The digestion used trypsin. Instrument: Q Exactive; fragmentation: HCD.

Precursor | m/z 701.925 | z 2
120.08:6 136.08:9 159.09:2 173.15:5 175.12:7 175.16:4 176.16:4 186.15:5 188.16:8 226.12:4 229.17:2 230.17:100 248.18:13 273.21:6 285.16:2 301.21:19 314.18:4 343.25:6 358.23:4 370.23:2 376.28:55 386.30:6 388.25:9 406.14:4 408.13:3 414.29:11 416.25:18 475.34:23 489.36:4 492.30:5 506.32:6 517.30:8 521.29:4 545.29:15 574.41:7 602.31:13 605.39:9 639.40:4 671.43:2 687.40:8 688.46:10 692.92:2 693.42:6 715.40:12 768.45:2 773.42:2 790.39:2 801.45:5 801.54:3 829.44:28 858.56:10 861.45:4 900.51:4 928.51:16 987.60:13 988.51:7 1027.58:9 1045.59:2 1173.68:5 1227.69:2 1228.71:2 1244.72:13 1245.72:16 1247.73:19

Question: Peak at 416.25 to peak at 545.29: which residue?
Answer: The distance between the peaks is 129.04, which fits the residue mass of glutamate (E), 129.04.

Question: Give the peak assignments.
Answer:
376.28 y1 +K(+229.16)
475.34 y2 +V
574.41 y3 +V
688.46 y4 +N
801.54 y5 +L
858.56 y6 +G
987.60 y7 +E
416.25 b1 +(+229.16)-W
545.29 b2 +E
602.31 b3 +G
715.40 b4 +L
829.44 b5 +N
928.51 b6 +V
1027.58 b7 +V
671.43 y4-NH3
388.25 a1
517.30 a2
687.40 a4
801.45 a5
900.51 a6
692.92 precursor-H2O²⁺
693.42 precursor-NH3²⁺
285.16 internal-GLN
159.09 imm(W)
230.17 whole tag

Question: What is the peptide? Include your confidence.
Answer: {"(+229.16)-WEGLNVVK(+229.16)": 0.99}

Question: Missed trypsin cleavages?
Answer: Missed cleavages: none.

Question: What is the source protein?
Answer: Putative nucleoside diphosphate kinase (NME2P1, O60361), residues 63 to 70 (shared; other genes: 2).

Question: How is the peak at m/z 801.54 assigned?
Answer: m/z 801.54 is labelled y5, which refers to the last 5 residues (LNVVK), charge 1+.